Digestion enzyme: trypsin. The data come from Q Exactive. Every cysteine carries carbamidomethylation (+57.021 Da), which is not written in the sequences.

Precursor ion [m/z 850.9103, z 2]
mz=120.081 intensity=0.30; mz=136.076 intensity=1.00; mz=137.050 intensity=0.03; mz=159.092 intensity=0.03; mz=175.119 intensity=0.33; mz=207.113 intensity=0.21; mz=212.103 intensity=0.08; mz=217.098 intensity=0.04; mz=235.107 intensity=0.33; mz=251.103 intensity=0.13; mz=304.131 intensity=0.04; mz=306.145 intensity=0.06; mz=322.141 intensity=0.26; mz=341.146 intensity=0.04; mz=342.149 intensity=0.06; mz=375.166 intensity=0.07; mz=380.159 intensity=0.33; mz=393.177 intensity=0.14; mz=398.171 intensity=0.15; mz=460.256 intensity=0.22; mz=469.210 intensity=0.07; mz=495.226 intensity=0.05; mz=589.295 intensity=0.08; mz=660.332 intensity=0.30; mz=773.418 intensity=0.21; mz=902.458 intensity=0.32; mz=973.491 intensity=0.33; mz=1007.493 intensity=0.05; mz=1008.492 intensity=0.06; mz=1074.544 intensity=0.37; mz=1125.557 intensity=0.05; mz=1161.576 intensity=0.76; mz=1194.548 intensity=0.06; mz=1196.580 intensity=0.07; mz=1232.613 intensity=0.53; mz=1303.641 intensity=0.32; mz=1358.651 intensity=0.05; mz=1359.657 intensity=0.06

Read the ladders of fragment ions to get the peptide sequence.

The precursor ion at m/z 850.9103 carries charge 2+, so its neutral mass is 1699.806 Da.

Reading the y ions from the C-terminus, with water plus a proton (19.018) as the start:
y1 175.119: +156.101 = R
y? 460.256: +285.137 = a gap that fits E + R, or V + W (order open)
y? 589.295: +129.039 = E
y? 660.332: +71.037 = A
y? 773.418: +113.086 = L/I
y? 902.458: +129.040 = E
y? 973.491: +71.033 = A
y? 1074.544: +101.053 = T
y? 1161.576: +87.032 = S
y? 1232.613: +71.037 = A
y? 1303.641: +71.028 = A
Last y ion to whole peptide (MH+): 397.17 = a stretch of undetermined residues

b series, reading in from the N-terminus, initial value a proton (1.007):
b2 235.107: +234.100 = a gap that fits A + Y, or F + S, or H + P (order open)
b3 398.171: +163.064 = Y
b4 469.210: +71.039 = A

Together the steps give <234.100>YAASTAELAE<285.137>R, with each open stretch written as its mass. L = Leu or Ile.

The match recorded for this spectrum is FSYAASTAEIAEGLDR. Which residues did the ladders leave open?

234.100 = FS (calculated 234.100)
285.137 = GLD (calculated 285.132)
The whole peptide comes to 1699.805 Da, against 1699.806 measured.

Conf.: 99%
Explained peaks: immonium F at 120.081; immonium Y at 136.076; y1 at 175.119; a2 at 207.113; b2-H2O at 217.098; b2 at 235.107; internal SY at 251.103; internal SYA-H2O at 304.131; internal YAA at 306.145; internal SYA at 322.141; b3-H2O at 380.159; internal SYAA at 393.177; b3 at 398.171; y4 at 460.256; b4 at 469.210; y5 at 589.295; y6 at 660.332; y7 at 773.418; y8 at 902.458; y9 at 973.491; y10 at 1074.544; y11 at 1161.576; y12 at 1232.613; y13 at 1303.641